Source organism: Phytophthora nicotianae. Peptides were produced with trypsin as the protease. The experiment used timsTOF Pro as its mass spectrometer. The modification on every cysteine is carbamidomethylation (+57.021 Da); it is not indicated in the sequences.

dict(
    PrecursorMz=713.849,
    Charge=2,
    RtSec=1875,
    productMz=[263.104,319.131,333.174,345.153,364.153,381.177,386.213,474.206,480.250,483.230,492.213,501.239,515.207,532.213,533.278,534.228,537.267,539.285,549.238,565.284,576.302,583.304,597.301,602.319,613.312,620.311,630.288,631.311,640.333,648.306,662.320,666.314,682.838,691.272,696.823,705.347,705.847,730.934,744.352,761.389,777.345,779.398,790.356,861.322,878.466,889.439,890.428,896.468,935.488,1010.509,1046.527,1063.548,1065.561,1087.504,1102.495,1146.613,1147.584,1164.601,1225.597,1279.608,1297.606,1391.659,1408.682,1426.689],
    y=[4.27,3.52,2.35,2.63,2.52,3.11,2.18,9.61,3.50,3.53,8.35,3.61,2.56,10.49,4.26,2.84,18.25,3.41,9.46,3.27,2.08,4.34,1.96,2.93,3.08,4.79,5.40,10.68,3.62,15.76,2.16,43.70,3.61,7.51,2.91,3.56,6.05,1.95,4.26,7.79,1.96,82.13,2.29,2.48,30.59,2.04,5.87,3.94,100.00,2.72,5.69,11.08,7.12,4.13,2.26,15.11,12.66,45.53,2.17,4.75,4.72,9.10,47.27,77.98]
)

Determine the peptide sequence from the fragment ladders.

Neutral mass 1425.683 Da (precursor m/z 713.849, 2+).

Starting from water plus a proton (19.018), the y series reads from the C-terminus:
y 333.174: +314.156 = a gap (could be K + W, or Q + W, in either order)
y 480.250: +147.076 = F
y 537.267: +57.017 = G
y 666.314: +129.047 = E
y 779.398: +113.084 = L/I
y 878.466: +99.068 = V
y 935.488: +57.022 = G
y 1063.548: +128.060 = Q
y 1164.601: +101.053 = T
y 1279.608: +115.007 = D
From the final y ion to the whole peptide (MH+): 147.08 = F

b ladder, starting at 1.007 for a proton, read from the N-terminus:
b2 263.104: +262.097 = a gap (could be D + F, or M + M, in either order)
b3 364.153: +101.049 = T
b4 492.213: +128.060 = Q
b5 549.238: +57.025 = G
b6 648.306: +99.068 = V
b7 761.389: +113.083 = L/I
b8 890.428: +129.039 = E

Result: FDTQGVLEGF<gap 314.156>, incomplete where a mass is shown. Each L may be isoleucine.

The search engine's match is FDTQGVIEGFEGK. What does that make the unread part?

Gap 314.156 -> EGK (314.159)
Calculated mass 1425.678 Da; observed 1425.683 Da.

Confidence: firm
Identified fragments:
* 263.104 = b2
* 333.174 = y3
* 364.153 = b3
* 474.206 = b4-H2O
* 480.250 = y4
* 492.213 = b4
* 532.213 = b5-NH3
* 537.267 = y5
* 549.238 = b5
* 620.311 = a6
* 630.288 = b6-H2O
* 631.311 = y12-H2O++
* 648.306 = b6
* 666.314 = y6
* 705.347 = prec-NH3++
* 705.847 = prec-NH3++ 13C
* 744.352 = b7-NH3
* 761.389 = b7
* 779.398 = y7
* 878.466 = y8
* 890.428 = b8
* 935.488 = y9
* 1046.527 = y10-NH3
* 1063.548 = y10
* 1147.584 = y11-NH3
* 1164.601 = y11
* 1279.608 = y12
* 1426.689 = prec